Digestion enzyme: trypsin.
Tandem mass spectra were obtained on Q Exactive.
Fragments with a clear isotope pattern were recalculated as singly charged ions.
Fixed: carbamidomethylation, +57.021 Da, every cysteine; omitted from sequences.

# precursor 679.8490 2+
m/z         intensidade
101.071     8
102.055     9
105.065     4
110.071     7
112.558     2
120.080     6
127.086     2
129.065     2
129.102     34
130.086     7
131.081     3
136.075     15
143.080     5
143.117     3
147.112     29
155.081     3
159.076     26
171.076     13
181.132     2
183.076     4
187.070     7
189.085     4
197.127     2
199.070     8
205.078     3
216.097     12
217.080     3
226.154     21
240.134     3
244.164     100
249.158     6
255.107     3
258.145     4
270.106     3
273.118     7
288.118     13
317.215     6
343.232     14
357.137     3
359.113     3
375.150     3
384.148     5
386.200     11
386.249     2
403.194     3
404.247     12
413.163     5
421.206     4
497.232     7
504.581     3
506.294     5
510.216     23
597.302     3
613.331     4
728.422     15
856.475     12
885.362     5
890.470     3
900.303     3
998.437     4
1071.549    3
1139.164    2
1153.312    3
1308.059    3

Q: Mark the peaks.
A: y2 at 244.164 | y1-H2O at 129.102 | y1 at 147.112 | b2 at 159.076 | y2-H2O at 226.154 | y7 at 728.422 | y3 at 343.232 | b3 at 288.118 | y8 at 856.475 | int. SQ at 216.097 | int. GSQI at 386.200 | imm E at 102.055 | int. ES-H2O at 199.070 | imm Q at 101.071 | int. GE at 187.070 | int. QGS at 273.118 | y1-NH3 at 130.086 | b9-H2O at 885.362 | int. ES-CO at 189.085 | b10-H2O at 998.437 | a2 at 131.081 | b4 at 375.150 | b3-H2O at 270.106 | b4-H2O at 357.137 | int. QGS-H2O at 255.107 | int. ES at 217.080 | int. VP at 197.127

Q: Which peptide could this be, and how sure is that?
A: TGESQQGSQIVPK
Reliability: 0.99